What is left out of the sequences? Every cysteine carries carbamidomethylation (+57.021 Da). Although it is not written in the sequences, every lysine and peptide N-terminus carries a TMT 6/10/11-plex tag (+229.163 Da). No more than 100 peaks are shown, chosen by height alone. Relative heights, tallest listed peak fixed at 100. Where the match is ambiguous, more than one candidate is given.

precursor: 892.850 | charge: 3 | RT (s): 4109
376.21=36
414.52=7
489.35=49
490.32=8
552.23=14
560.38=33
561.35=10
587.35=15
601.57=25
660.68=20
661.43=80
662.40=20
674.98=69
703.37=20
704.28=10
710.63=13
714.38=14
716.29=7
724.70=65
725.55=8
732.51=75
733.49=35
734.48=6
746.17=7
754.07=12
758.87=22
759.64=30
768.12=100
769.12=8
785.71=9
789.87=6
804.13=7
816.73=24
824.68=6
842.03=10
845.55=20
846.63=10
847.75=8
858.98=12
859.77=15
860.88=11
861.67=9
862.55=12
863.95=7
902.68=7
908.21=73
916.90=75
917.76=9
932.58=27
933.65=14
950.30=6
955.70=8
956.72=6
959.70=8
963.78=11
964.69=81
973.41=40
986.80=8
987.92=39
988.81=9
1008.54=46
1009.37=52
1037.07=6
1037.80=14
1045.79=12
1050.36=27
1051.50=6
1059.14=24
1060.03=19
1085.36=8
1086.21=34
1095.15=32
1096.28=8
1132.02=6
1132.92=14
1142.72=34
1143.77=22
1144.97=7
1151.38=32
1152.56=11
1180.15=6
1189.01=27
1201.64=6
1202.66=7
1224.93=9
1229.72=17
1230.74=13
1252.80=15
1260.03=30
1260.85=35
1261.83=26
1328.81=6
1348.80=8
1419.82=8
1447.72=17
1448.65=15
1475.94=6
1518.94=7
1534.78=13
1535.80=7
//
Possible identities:
  ALSSDRENVFVSPLSIATALK [0.99]
Modifications: only the fixed ones | Theoretical neutral mass: 2675.5264 Da | Matched intensity: 58% | Measured neutral mass: 2675.528 Da
Peak assignments: y(1) at 376.21, y(2) at 489.35, y(2) M+1 at 490.32, y(3) at 560.38, y(3) M+1 at 561.35, b(9)++ at 601.57, y(4) at 661.43, y(4) M+1 at 662.40, b(10)++ at 674.98, b(5) at 703.37, b(5) M+1 at 704.28, b(11)++ at 724.70, y(5) at 732.51, y(5) M+1 at 733.49, b(12)-H2O++ at 758.87, b(12)++ at 768.12, b(13)++ at 816.73, y(6) at 845.55, y(6) M+1 at 846.63, b(14)-H2O++ at 863.95, b(15)++ at 916.90, y(7) at 932.58, y(7) M+1 at 933.65, b(16)++ at 973.41, y(16)++ at 987.92, b(17)++ at 1008.54, y(8) at 1045.79, b(18)++ at 1059.14, y(19)++ at 1132.02, y(9) at 1142.72, y(9) M+1 at 1143.77, b(20)++ at 1151.38, y(20)++ at 1189.01, b(9) at 1201.64, y(10) at 1229.72, y(10) M+1 at 1230.74, y(11) at 1328.81, b(10) at 1348.80, b(11) at 1447.72, b(11) M+1 at 1448.65, y(12) at 1475.94, b(12) at 1534.78, b(12) M+1 at 1535.80

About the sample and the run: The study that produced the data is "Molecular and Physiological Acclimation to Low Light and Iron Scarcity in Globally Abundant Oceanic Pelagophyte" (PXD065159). The material is from Pelagomonas calceolata. Conditions of this sample: strain: CCMP1756; material: cells; medium: Aquil synthetic seawater; mixed conditions: iron replete, deplete and resupply at high and low light, day and night, plus pooled reference; fraction: 9. Digested with trypsin. Fragmentation was carried out by CID, with LTQ Orbitrap Velos as the instrument. MS2 resolution: low (0.5 m/z tolerance).